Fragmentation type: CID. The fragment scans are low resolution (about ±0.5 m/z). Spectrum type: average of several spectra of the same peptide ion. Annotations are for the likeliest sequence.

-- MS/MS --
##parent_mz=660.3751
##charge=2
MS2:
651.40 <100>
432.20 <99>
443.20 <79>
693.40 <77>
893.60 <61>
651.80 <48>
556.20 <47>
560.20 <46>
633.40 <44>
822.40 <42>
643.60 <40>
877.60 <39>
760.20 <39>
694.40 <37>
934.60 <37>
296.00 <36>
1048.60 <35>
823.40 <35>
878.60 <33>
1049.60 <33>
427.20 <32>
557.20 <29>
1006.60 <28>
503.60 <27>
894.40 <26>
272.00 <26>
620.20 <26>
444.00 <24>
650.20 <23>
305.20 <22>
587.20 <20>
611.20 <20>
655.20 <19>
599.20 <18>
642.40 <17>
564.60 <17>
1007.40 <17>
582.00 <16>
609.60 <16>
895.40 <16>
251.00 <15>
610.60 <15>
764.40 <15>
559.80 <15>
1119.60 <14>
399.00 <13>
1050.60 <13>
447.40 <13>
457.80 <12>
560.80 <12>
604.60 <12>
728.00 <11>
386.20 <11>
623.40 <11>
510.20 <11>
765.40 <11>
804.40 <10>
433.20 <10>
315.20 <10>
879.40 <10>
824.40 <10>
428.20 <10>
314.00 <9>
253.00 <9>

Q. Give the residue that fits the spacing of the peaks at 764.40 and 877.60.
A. The difference is 113.20, which corresponds to leucine or isoleucine (L/I), residue mass 113.08.

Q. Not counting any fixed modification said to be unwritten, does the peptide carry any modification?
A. Nope.

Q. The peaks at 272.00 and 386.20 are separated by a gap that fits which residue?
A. The gap equals 114.20 and corresponds to asparagine (N), which has a residue mass of 114.04.

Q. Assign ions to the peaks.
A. 651.40: parent-H2O++ | 443.20: y4 | 693.40: y6 | 893.60: y8 | 556.20: y5 | 560.20: y10++ | 822.40: y7 | 877.60: b8 | 694.40: y6 iso1 | 934.60: b9 | 1048.60: b10 | 427.20: b4 | 1006.60: y9 | 894.40: y8 iso1 | 272.00: y2 | 1007.40: y9 iso1 | 764.40: b7 | 1119.60: y10 | 447.40: y8++ | 386.20: y3 | 804.40: y7-H2O | 428.20: b4 iso1 | 314.00: b3

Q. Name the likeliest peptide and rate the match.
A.
1. VTLIAEHLGNPR, 99%

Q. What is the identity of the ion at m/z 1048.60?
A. At m/z 1048.60 the ion is b10, which denotes the first 10 residues (VTLIAEHLGN), charge 1+.

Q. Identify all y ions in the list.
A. y2, y3, y4, y5, y6, y7, y8, y9 and y10.

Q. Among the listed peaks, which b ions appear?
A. b3, b4, b7, b8, b9 and b10.